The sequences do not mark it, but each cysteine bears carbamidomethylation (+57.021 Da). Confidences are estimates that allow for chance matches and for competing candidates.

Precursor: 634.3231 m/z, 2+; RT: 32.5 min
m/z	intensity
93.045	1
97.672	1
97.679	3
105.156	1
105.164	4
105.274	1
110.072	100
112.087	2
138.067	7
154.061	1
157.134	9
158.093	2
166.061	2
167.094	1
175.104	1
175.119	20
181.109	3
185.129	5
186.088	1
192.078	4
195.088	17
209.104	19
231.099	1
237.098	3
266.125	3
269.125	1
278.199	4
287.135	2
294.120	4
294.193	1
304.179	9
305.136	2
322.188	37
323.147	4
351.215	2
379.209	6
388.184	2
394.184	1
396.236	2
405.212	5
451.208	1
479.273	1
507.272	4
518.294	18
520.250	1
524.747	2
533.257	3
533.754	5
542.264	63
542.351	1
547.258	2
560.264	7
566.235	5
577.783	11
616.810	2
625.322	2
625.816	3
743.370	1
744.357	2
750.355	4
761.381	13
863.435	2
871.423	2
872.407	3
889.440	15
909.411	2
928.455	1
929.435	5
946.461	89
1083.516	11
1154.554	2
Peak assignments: 175.119 -> y1, 405.212 -> y3, 518.294 -> y4, 761.381 -> y6, 889.440 -> y7, 946.461 -> y8, 1083.516 -> y9, 542.264 -> y9++, 1154.554 -> y10, 577.783 -> y10++, 185.129 -> b2, 322.188 -> b3, 379.209 -> b4, 507.272 -> b5, 750.355 -> b7, 863.435 -> b8, 158.093 -> y1-NH3, 287.135 -> y2-NH3, 388.184 -> y3-NH3, 743.370 -> y6-H2O, 744.357 -> y6-NH3, 871.423 -> y7-H2O, 872.407 -> y7-NH3, 928.455 -> y8-H2O, 929.435 -> y8-NH3, 533.257 -> y9-H2O++, 533.754 -> y9-NH3++, 304.179 -> b3-H2O, 157.134 -> a2, 294.193 -> a3, 351.215 -> a4, 479.273 -> a5, 625.322 -> precursor-H2O++, 625.816 -> precursor-NH3++, 167.094 -> internal HG-CO, 181.109 -> internal AH-CO, 186.088 -> internal GQ, 195.088 -> internal HG, 209.104 -> internal AH, 231.099 -> internal TE, 266.125 -> internal AHG, 323.147 -> internal HGQ, 394.184 -> internal AHGQ, 451.208 -> internal HGQQ, 110.072 -> immonium H, 112.087 -> immonium R-NH3
Assignment: IAHGQQDLTER
Match confidence: near certain
Runners-up: none
Mass error: -0.0 ppm
Explained intensity: 89%
Backbone bonds with an ion: 8 of 10
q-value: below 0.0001
Taxon: Leishmania tarentolae
Precursor neutral mass: 1266.632 Da
Residues the ladder does not order: Q6-D7, T9-E10

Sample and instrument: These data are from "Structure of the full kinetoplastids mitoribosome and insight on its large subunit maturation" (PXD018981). The study covers Leishmania tarentolae and Trypanosoma cruzi cruzi. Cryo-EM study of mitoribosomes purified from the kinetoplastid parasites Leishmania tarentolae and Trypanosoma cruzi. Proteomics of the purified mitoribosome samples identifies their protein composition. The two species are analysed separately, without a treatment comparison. Proteolysis: trypsin. Instrument: Q Exactive (fragmentation by HCD).